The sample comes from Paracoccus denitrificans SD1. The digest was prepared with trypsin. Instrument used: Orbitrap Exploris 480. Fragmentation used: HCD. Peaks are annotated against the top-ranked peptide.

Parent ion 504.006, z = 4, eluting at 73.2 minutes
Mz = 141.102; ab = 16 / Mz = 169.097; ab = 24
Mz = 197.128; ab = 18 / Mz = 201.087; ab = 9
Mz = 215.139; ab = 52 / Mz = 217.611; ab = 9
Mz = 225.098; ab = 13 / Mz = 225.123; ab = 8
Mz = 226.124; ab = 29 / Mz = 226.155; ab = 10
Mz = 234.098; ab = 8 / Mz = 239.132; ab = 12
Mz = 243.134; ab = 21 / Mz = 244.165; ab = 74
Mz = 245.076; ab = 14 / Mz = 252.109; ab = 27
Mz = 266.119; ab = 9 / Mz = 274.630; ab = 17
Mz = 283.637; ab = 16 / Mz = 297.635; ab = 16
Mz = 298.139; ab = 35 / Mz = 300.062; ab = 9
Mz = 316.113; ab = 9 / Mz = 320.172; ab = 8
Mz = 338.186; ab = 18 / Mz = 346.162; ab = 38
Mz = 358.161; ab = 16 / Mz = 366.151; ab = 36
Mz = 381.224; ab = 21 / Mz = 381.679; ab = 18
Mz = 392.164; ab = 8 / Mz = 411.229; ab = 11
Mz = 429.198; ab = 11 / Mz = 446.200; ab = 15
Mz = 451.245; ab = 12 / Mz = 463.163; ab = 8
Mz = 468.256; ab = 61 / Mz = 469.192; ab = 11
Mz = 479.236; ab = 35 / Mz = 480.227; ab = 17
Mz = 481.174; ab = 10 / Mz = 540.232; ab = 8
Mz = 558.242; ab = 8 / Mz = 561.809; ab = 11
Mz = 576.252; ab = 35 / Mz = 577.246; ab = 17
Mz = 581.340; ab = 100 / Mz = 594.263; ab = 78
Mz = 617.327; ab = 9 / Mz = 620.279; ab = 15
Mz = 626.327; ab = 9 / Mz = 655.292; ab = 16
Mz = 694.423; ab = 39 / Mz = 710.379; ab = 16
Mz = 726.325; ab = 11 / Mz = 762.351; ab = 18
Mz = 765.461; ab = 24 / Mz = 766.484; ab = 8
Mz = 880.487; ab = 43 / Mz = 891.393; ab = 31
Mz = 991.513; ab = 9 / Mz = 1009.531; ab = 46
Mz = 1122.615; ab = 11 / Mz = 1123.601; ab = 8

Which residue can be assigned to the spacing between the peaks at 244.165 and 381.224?
The gap equals 137.059 and corresponds to histidine (H), which has a residue mass of 137.059.

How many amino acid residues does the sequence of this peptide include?
19 amino acid residues.

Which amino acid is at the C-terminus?
Lysine [K].

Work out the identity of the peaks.
141.102 → internal PA-CO
169.097 → internal PA
201.087 → internal AE
215.139 → internal EI-CO
225.098 → internal SH
225.123 → internal EI-H2O
226.155 → y2-H2O
234.098 → b3-H2O
243.134 → internal EI
244.165 → y2
245.076 → internal ED
252.109 → b3
297.635 → b6(2+)
298.139 → internal PAE
316.113 → internal EDA
346.162 → b7(2+)
358.161 → internal IED
366.151 → b4
381.224 → y3
381.679 → b8(2+)
429.198 → internal IEDA
446.200 → b9(2+)
468.256 → y4
479.236 → b5
561.809 → y10(2+)
576.252 → b6-H2O
581.340 → y5
594.263 → b6
617.327 → y11-H2O(2+)
626.327 → y11(2+)
655.292 → internal PAEIED
694.423 → y6
710.379 → y13(2+)
762.351 → b8
765.461 → y7
880.487 → y8
891.393 → b9
991.513 → y9-H2O
1009.531 → y9
1122.615 → y10

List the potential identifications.
* GGHNIDPAEIEDALLSHPK | 99%

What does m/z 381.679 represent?
The m/z 381.679 peak is b8(2+), meaning the first 8 residues (GGHNIDPA), charge 2+.

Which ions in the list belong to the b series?
b3, b4, b5, b6, b7, b8 and b9.

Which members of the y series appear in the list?
y2, y3, y4, y5, y6, y7, y8, y9, y10, y11 and y13.

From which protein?
AMP-dependent synthetase and ligase (Pden_2005, A1B3K3), residues 476 to 494.